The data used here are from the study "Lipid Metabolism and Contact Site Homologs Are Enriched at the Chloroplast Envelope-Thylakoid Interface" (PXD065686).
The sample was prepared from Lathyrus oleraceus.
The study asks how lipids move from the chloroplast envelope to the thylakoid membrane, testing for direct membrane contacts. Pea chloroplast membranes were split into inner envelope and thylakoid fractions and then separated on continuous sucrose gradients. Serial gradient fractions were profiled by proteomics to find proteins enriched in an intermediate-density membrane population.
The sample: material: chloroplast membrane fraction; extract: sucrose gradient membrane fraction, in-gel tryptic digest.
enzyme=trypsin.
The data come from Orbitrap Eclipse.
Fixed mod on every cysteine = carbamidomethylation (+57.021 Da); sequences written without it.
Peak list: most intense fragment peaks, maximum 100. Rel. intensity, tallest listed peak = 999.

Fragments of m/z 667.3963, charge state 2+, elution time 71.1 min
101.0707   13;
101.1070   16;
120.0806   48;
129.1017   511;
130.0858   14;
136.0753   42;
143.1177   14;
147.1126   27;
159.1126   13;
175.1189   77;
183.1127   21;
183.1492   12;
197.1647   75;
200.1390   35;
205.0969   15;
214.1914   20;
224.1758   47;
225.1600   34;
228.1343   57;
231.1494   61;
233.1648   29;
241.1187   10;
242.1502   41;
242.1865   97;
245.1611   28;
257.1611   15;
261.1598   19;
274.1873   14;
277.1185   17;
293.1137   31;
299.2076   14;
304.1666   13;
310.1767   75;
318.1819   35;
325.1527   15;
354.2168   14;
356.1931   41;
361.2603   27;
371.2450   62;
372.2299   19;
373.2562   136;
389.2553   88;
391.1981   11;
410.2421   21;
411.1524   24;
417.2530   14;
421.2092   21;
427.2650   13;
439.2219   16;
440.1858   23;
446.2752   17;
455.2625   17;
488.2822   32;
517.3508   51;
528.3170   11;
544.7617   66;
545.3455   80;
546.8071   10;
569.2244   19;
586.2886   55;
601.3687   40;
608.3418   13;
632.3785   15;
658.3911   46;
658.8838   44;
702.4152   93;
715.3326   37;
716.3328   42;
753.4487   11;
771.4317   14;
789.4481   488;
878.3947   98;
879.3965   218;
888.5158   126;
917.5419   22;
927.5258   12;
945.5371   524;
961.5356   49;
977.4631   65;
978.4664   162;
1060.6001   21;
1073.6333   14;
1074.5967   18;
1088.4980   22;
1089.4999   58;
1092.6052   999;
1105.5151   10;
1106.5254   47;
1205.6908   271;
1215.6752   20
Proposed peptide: KLFGVSTLDVVR, probability 0.99
Modified residues: none | Elemental formula: C61H104N16O17 | Theoretical neutral mass: 1332.7765 Da | Bond coverage: 11 of 11 | Order taken from the database: none
Peak labels:
a1+	101.1070
immonium F	120.0806
y1+	175.1189
FG internal	205.0969
a2+	214.1914
b2-H2O+	224.1758
b2-NH3+	225.1600
LF-CO internal	233.1648
b2+	242.1865
y2-NH3+	257.1611
LF internal	261.1598
y2+	274.1873
FGV internal	304.1666
LFG internal	318.1819
a3+	361.2603
b3-H2O+	371.2450
b3-NH3+	372.2299
y3+	373.2562
b3+	389.2553
FGVS internal	391.1981
LFGV internal	417.2530
b4+	446.2752
y4+	488.2822
a5+	517.3508
b5-NH3+	528.3170
b5+	545.3455
y10++	546.8071
y5+	601.3687
b6+	632.3785
p-H2O++	658.3911
p-NH3++	658.8838
y6+	702.4152
y7-H2O+	771.4317
y7+	789.4481
y8+	888.5158
y9-H2O+	927.5258
y9+	945.5371
b9+	961.5356
b10+	1060.6001
y10-H2O+	1074.5967
y10+	1092.6052
y11+	1205.6908
Probably mixed in: GGLQVYEFEYK, charge 2, m/z 666.83; its peaks: y1+ 147.1126, b3+ 228.1343, y2+ 310.1767, b4+ 356.1931, y3+ 439.2219, b5+ 455.2625, y4+ 586.2886, y5+ 715.3326, y6+ 878.3947, y7+ 977.4631, y8+ 1105.5151